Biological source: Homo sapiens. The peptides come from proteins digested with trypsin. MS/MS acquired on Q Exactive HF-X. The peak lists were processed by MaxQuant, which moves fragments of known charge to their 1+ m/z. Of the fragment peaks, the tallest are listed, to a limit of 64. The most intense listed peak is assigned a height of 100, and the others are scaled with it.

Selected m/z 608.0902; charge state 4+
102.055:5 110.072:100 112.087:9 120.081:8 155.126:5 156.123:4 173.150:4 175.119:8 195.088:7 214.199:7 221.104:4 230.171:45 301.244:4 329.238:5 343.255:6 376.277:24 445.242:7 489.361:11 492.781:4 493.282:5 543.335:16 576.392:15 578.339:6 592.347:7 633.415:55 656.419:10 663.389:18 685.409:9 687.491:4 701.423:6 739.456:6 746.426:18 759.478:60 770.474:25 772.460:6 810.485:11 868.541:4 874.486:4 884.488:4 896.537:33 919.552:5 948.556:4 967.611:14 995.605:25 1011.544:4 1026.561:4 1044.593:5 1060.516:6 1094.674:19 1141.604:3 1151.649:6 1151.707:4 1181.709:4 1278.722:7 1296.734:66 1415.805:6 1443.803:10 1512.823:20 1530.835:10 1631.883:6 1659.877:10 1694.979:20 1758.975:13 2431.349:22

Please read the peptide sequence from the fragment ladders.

From precursor m/z 608.0902 and charge 4+, the neutral mass comes to 2428.332 Da.

y series, C-terminal residue first, counted from water plus a proton (19.018):
y1 376.277: +357.259 = K(+229.16)
y2 489.361: +113.084 = L/I
y3 576.392: +87.031 = S
y4 633.415: +57.023 = G
y5 770.474: +137.059 = H
Whole peptide (MH+) minus the last y ion: 1658.86 = a gap of unknown composition

The b ions, taken from the N-terminus, build up from a proton (1.007):
b? 759.478: +758.471 = a gap of unknown composition
b? 896.537: +137.059 = H
b? 995.605: +99.068 = V
b? 1094.674: +99.069 = V
b? 1181.709: +87.035 = S
b? 1296.734: +115.025 = D
b? 1443.803: +147.069 = F
b? 1530.835: +87.032 = S
b? 1659.877: +129.042 = E

Together the steps give {758.471}HVVSDFSEHGSLK(+229.16), with each open stretch written as its mass. Any L could be I.

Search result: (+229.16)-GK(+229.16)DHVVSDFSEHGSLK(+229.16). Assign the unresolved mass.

(+229.16)-GK(+229.16)D accounts for the 758.471 gap (calc. 758.469).
The whole peptide comes to 2428.332 Da, against 2428.332 measured.

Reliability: 0.99
Peak labels: 376.277 y_1+; 489.361 y_2+; 576.392 y_3+; 633.415 y_4+; 770.474 y_5+; 759.478 b_3+; 896.537 b_4+; 995.605 b_5+; 1094.674 b_6+; 1181.709 b_7+; 1296.734 b_8+; 1443.803 b_9+; 1530.835 b_10+; 1659.877 b_11+; 1278.722 b_8-H2O+; 1512.823 b_10-H2O+; 868.541 a_4+; 967.611 a_5+; 1415.805 a_9+; 1631.883 a_11+; 195.088 internal-HG; 102.055 imm(E); 110.072 imm(H); 120.081 imm(F); 230.171 whole tag